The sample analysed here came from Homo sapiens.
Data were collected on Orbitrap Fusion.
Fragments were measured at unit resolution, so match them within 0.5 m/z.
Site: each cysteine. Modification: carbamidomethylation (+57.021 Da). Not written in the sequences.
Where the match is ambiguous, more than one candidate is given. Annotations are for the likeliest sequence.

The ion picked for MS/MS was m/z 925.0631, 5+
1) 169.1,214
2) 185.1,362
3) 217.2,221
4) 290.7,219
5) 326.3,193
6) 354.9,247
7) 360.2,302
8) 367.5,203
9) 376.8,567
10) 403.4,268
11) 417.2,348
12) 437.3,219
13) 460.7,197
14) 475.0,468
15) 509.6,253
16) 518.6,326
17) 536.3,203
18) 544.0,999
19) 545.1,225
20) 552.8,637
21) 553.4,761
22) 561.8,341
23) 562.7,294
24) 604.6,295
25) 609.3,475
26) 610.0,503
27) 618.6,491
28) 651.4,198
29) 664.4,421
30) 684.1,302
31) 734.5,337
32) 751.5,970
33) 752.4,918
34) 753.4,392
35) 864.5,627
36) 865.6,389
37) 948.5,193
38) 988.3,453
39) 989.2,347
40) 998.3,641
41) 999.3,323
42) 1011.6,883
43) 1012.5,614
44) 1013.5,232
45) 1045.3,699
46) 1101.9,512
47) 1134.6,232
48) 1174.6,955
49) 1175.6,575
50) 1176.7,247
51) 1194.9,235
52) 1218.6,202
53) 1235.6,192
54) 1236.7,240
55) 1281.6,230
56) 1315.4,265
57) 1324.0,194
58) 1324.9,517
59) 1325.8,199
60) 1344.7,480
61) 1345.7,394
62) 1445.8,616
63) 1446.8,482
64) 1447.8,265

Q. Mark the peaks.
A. 185.1 = y1; 437.3 = y3; 536.3 = y4; 664.4 = y6; 751.5 = y7; 864.5 = y8; 1011.6 = y9; 1174.6 = y10; 1344.7 = y12; 1445.8 = y13; 290.7 = b5++; 651.4 = b6; 326.3 = b6++; 376.8 = b7++; 948.5 = b9; 475.0 = b9++; 518.6 = b10++; 561.8 = b11++; 1235.6 = b12; 618.6 = b12++; 684.1 = b13++; 998.3 = b18++; 1218.6 = b12-NH3; 1315.4 = b24-H2O++; 865.6 = y8 isotope; 1012.5 = y9 isotope; 1175.6 = y10 isotope; 1345.7 = y12 isotope; 1446.8 = y13 isotope

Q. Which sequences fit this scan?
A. HFTGHATPVSSLMFTTIR[Label:13C(6)15N(4)]PPNESQPFDGITGLYFLSGAVHDR[Label:13C(6)15N(4)]
Confidence: 0.99